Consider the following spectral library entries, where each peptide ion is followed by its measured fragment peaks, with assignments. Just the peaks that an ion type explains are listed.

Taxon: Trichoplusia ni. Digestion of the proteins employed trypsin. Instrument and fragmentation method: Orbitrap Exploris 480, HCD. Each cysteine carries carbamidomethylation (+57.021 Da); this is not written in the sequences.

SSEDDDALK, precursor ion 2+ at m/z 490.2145
129.10=0.51(y1-H2O) 130.09=0.37(y1-NH3) 147.08=1.00(a2) 147.11=0.47(y1) 157.06=0.27(b2-H2O) 175.07=0.48(b2) 189.09=0.26(internal-SE-CO) 199.07=0.17(internal-SE-H2O) 217.08=0.19(internal-SE) 260.20=0.23(y2)
331.23=0.21(y3) 346.09=0.16(internal-DDD) 417.13=0.16(internal-DDDA) 446.26=0.21(y4) 561.29=0.21(y5) 676.32=0.75(y6) 787.35=0.20(y7-H2O) 805.36=0.58(y7) 892.39=0.27(y8)
Estimated probability: 0.99

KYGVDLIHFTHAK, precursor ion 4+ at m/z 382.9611
120.08=0.16(immonium F) 129.10=1.00(y1-H2O) 130.09=0.18(y1-NH3) 136.08=0.86(immonium Y) 147.11=0.28(y1) 157.10=0.06(internal-GV) 200.14=0.05(y2-H2O) 201.12=0.24(y2-NH3) 209.10=0.08(internal-HA) 218.15=0.26(y2)
221.09=0.08(internal-YG) 223.16=0.05(internal-IH-CO) 229.12=0.14(internal-DL) 239.11=0.07(internal-TH) 247.47=0.10(y6^3+) 251.15=0.13(internal-IH) 257.14=0.07(internal-HF-CO) 272.12=0.14(internal-GVD) 275.14=0.07(b2-NH3) 285.13=0.11(internal-HF)
292.16=0.06(b2) 332.16=0.11(b3-NH3) 349.19=0.25(b3) 355.21=0.14(y3) 361.69=0.09(y6-H2O^2+) 368.17=0.05(internal-HFT-H2O) 370.70=0.88(y6^2+) 385.21=0.05(internal-GVDL) 386.18=0.13(internal-HFT) 418.72=0.05(y7-NH3^2+)
420.26=0.07(a4) 427.24=0.22(y7^2+) 431.23=0.05(b4-NH3) 435.19=0.06(internal-YGVD) 448.25=0.09(b4) 456.26=0.20(y4) 457.22=0.05(internal-FTHA) 483.78=0.06(y8^2+) 523.24=0.06(internal-HFTH) 532.29=0.07(y9-H2O^2+)
541.29=0.22(y9^2+) 546.25=0.09(b5-NH3) 563.28=0.23(b5) 585.31=0.05(y5-H2O) 603.32=0.48(y5) 619.34=0.10(y11^2+) 676.37=0.10(b6) 722.37=0.06(y6-H2O) 740.38=0.43(y6) 853.47=0.10(y7)
Estimated probability: 0.99

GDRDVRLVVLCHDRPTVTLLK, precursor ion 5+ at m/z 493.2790
129.10=0.56(y1-H2O) 130.09=0.51(y1-NH3) 133.04=0.18(immonium C(cam)) 147.11=0.46(y1) 215.14=0.05(internal-TL) 260.20=0.16(y2) 393.90=0.07(y10^3+) 444.18=1.00(b4) 456.26=0.20(b8^2+) 468.33=0.10(internal-VRLV)
474.33=0.07(y4) 521.82=0.13(y9^2+) 562.33=0.29(b10^2+) 590.35=0.35(y10^2+) 630.66=0.13(b16^3+) 642.35=0.13(b11^2+) 663.69=0.15(b17^3+) 670.36=0.22(y11^2+) 697.37=0.47(b18^3+) 735.06=0.23(b19^3+)
Estimated probability: 0.99

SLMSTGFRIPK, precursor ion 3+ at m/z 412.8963
120.08=0.04(immonium F) 129.10=0.07(y1-H2O) 130.09=0.02(y1-NH3) 147.11=0.04(y1) 161.09=0.04(internal-ST-CO) 171.08=0.02(internal-ST-H2O) 173.13=1.00(a2) 183.15=0.02(internal-IP-CO) 189.09=0.02(internal-ST) 191.08=0.10(internal-MS-CO)
201.07=0.03(internal-MS-H2O) 201.12=0.14(b2) 211.14=0.02(internal-IP) 219.08=0.06(internal-MS) 226.15=0.04(y2-H2O) 244.17=0.12(y2) 359.22=0.03(y6^2+) 361.20=0.01(internal-GFR) 400.74=0.04(y7-H2O^2+) 409.75=0.09(y7^2+)
444.26=0.03(y8-H2O^2+) 453.26=0.15(y8^2+) 462.25=0.02(internal-TGFR) 509.78=0.02(y9-H2O^2+) 513.35=0.02(y4) 518.78=0.11(y9^2+) 575.33=0.03(y10^2+) 660.42=0.04(y5) 700.42=0.02(y6-NH3) 717.44=0.21(y6)
818.49=0.19(y7) 905.52=0.28(y8)
Estimated probability: 0.99

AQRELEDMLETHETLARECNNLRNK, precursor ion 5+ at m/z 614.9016
129.10=0.18(y1-H2O) 147.11=0.17(y1) 219.08=0.16(internal-DM-CO) 243.13=0.15(internal-EL) 247.07=0.23(internal-DM) 421.70=0.27(b7^2+) 485.25=0.39(b4) 570.34=0.18(a5) 585.63=0.62(y14^3+) 598.33=0.50(b5)
619.31=0.58(y15^3+) 637.83=0.17(y10^2+) 662.32=0.49(y16^3+) 694.36=0.33(y11^2+) 700.02=1.00(y17^3+) 727.37=0.25(b6) 743.70=0.35(y18^3+) 744.89=0.49(y12^2+) 782.04=0.61(y19^3+) 809.41=0.68(y13^2+)
842.40=0.92(b7) 877.94=0.51(y14^2+) 928.46=0.24(y15^2+) 928.96=0.45(y15^2+ iso1) 973.44=0.36(b8) 992.98=0.38(y16^2+)
Estimated probability: 0.99

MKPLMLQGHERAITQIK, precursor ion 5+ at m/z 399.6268
129.10=0.76(y1-H2O) 130.09=0.32(y1-NH3) 147.11=0.39(y1) 183.15=0.25(internal-PL-CO) 211.14=0.19(internal-PL) 217.14=0.40(internal-LM-CO) 242.15=0.12(internal-LQ) 245.13=0.07(internal-LM) 260.20=0.17(y2) 339.24=0.06(internal-KPL)
365.88=0.10(y9^3+) 415.26=0.07(y7^2+) 427.57=0.07(y11^3+) 453.25=0.11(b4-NH3) 465.27=0.39(y12^3+) 470.28=0.10(b4) 479.79=0.12(y8^2+) 489.30=0.10(y4) 508.95=0.09(y13^3+) 509.28=0.11(y13^3+ iso1)
548.32=0.14(y9^2+) 568.31=0.13(y10-NH3^2+) 576.83=1.00(y10^2+) 578.99=0.09(y15^3+) 579.33=0.13(y15^3+ iso1) 631.85=0.10(y11-H2O^2+) 632.35=0.35(y11-NH3^2+) 640.86=0.67(y11^2+) 697.40=0.34(y12^2+) 762.92=0.18(y13^2+)
819.46=0.09(y14^2+)
Estimated probability: 0.99